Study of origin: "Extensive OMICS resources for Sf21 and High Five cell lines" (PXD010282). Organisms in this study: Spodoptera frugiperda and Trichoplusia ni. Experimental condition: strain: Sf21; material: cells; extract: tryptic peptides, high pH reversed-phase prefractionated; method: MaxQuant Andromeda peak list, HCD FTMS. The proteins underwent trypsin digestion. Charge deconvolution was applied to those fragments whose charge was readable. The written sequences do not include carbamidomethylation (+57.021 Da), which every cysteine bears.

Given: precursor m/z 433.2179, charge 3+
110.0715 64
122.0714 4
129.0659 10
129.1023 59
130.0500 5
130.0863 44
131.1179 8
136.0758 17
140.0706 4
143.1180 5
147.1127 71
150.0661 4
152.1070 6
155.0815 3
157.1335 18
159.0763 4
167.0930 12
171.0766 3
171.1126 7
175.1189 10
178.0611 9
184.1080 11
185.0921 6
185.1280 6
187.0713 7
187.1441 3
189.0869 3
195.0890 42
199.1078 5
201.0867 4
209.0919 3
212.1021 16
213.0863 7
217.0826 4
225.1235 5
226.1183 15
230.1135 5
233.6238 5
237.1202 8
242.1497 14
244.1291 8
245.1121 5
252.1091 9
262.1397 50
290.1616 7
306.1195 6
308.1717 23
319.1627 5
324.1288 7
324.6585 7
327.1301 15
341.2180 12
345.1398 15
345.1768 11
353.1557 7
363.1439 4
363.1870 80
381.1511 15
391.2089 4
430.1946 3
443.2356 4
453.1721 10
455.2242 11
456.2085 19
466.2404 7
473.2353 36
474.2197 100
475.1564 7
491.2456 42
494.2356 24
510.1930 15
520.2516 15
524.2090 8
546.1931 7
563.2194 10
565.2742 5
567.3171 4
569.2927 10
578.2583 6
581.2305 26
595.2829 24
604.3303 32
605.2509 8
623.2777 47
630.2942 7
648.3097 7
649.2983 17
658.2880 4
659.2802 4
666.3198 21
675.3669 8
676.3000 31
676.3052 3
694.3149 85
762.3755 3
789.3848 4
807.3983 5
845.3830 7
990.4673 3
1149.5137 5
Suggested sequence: LGHGEEALQTDK (0.99)
PTMs: none
Calculated monoisotopic mass: 1296.6310 Da
Matched intensity: 72%
Cleavages seen: 9 of 11
Measured neutral mass: 1296.632 Da
Order not fixed by the main ion series: L1-G2, G4-E5
Peak assignments:
110.07: immonium H
129.10: y1-H2O
130.09: y1-NH3
143.12: a2
147.11: y1
157.13: internal AL-CO
159.08: internal GE-CO
167.09: internal GH-CO
171.11: b2
185.13: internal AL
187.07: internal GE
189.09: internal TD-CO
195.09: internal GH
201.09: internal EA
212.10: internal QT-H2O
217.08: internal TD
230.11: internal QT
237.12: y4-H2O++
242.15: internal LQ
244.13: y2-H2O
245.11: y2-NH3
252.11: internal GHG
262.14: y2
290.16: b3-H2O
306.12: internal HGE-H2O
308.17: b3
324.13: internal HGE
327.13: internal QTD-H2O
345.14: internal QTD
345.18: y3-H2O
363.19: y3
381.15: internal GHGE
453.17: internal HGEE
466.24: a5
473.24: y4-H2O
474.22: y4-NH3
491.25: y4
494.24: b5
595.28: a6
604.33: y5
623.28: b6
666.32: a7
675.37: y6
676.31: b7-H2O
694.31: b7
789.38: b8-H2O
807.40: b8
990.47: y9